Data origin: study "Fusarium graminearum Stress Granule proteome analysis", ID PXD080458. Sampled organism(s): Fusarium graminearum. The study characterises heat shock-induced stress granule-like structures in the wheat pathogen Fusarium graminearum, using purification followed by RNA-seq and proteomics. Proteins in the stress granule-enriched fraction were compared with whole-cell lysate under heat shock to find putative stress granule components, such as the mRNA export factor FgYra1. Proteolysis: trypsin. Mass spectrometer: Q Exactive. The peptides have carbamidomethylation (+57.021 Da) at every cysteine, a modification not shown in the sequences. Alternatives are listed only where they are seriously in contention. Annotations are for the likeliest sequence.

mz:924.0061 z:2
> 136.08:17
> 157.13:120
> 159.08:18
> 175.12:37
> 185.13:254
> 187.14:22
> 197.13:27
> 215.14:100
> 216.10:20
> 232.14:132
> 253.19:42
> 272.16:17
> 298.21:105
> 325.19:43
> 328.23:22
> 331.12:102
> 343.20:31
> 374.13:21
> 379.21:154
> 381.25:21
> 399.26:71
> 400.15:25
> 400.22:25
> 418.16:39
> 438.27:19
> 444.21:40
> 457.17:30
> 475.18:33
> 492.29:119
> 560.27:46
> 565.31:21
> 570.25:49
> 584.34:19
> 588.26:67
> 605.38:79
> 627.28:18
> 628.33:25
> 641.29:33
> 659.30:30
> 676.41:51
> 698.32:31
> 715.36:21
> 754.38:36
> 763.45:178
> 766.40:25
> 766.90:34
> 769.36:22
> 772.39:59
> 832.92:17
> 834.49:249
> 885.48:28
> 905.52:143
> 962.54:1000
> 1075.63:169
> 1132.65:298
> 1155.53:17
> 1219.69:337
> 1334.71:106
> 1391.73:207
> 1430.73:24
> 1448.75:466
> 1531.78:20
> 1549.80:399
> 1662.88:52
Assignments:
  157.13 a2
  159.08 int. TG
  175.12 y1
  185.13 b2
  187.14 int. IT-CO
  197.13 int. IT-H2O
  215.14 int. IT
  216.10 int. TGG
  232.14 y2
  272.16 int. ITG
  298.21 b3
  328.23 int. LIT
  331.12 int. TGGD
  343.20 int. ASAL
  379.21 y3
  381.25 b4-H2O
  399.26 b4
  438.27 b5-H2O
  492.29 y4
  605.38 y5
  628.33 b7
  676.41 y6
  715.36 b8
  754.38 b9-H2O
  763.45 y7
  766.40 y17-H2O²⁺
  766.90 y17-H2O²⁺ iso1
  772.39 b9
  834.49 y8
  885.48 b10
  905.52 y9
  962.54 y10
  1075.63 y11
  1132.65 y12
  1219.69 y13
  1334.71 y14
  1391.73 y15
  1448.75 y16
  1531.78 y17-H2O
  1549.80 y17
  1662.88 y18
Possible sequences:
- ALITGGDSGIGAASALLFGR (0.99)
PTMs: none; Molecular formula: C81H135N23O26; Theoretical neutral mass: 1845.9949 Da; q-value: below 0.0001; Species: Gibberella zeae; Residues whose order the peaks leave open: A1-L2